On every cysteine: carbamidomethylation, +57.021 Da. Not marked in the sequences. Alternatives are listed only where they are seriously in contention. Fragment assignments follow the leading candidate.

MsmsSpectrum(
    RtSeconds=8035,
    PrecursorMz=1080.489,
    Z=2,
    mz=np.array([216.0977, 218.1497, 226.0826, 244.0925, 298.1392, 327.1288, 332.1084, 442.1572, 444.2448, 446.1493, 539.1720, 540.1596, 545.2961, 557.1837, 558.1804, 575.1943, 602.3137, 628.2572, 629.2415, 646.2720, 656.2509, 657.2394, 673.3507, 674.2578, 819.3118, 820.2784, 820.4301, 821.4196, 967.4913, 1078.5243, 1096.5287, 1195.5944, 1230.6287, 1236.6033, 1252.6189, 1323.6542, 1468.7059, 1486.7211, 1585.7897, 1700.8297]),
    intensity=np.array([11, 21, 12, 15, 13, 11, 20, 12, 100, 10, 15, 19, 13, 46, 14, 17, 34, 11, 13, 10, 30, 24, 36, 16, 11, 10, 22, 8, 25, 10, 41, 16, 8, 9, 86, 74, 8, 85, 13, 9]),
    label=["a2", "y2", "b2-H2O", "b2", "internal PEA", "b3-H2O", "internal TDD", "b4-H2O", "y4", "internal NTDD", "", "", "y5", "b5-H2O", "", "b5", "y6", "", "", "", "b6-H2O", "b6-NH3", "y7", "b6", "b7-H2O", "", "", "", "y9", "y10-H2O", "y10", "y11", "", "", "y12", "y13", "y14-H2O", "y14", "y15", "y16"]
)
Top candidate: ENTDDVYAGVEFFAGTPEAK
Reliability: 0.99
Other possibilities: nothing close
Elemental formula: C96H138N22O35; Calculated monoisotopic mass: 2158.9695 Da; Taxon: Aquifex aeolicus

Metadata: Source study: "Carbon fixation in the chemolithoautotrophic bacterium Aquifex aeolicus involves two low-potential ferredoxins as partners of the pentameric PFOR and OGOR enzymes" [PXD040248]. Organism(s): Aquifex aeolicus. Recorded for this sample: strain: VF5; material: cells; medium: SME mineral medium with thiosulfate under H2/CO2; time: late exponential phase; extract: total protein extract (5% SDS), S-Trap digestion. Proteins were subjected to digestion with trypsin. MS instrument: Q Exactive | fragmentation: HCD.